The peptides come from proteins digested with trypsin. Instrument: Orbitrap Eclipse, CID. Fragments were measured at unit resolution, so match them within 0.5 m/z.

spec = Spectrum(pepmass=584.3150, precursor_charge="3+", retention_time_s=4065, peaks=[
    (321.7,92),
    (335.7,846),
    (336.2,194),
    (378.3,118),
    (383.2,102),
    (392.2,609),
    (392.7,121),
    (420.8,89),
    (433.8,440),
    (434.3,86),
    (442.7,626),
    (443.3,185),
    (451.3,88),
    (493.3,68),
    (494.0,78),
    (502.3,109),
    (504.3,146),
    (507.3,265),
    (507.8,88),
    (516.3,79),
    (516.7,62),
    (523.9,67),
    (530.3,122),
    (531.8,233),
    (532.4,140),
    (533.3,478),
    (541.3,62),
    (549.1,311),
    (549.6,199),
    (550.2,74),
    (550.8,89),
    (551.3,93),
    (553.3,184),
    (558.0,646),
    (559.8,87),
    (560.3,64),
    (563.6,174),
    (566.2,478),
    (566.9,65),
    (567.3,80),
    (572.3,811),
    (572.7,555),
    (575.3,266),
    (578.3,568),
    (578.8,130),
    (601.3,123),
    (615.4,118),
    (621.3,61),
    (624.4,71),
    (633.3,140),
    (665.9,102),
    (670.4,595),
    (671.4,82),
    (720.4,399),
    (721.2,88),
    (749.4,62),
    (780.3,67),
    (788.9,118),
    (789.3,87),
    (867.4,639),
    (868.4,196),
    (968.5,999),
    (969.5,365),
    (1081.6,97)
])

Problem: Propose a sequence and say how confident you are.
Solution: [TMTpro]-IDHLTFSETVER
Est. probability: 0.99

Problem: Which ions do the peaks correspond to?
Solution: b3++ 335.7 | b4++ 392.2 | y7++ 434.3 | b5++ 442.7 | y4 504.3 | b6-H2O++ 507.3 | b2 533.3 | y9++ 541.3 | b7++ 559.8 | parent-H2O+++ 578.3 | y5-H2O or b8-H2O++ 615.4 | b8++ 624.4 | y5 633.3 | b9-H2O++ 665.9 | b3 670.4 | b3 isotope 671.4 | y6 720.4 | y6 isotope 721.2 | b11++ 788.9 | y7 867.4 | y7 isotope 868.4 | y8 968.5 | y8 isotope 969.5 | y9 1081.6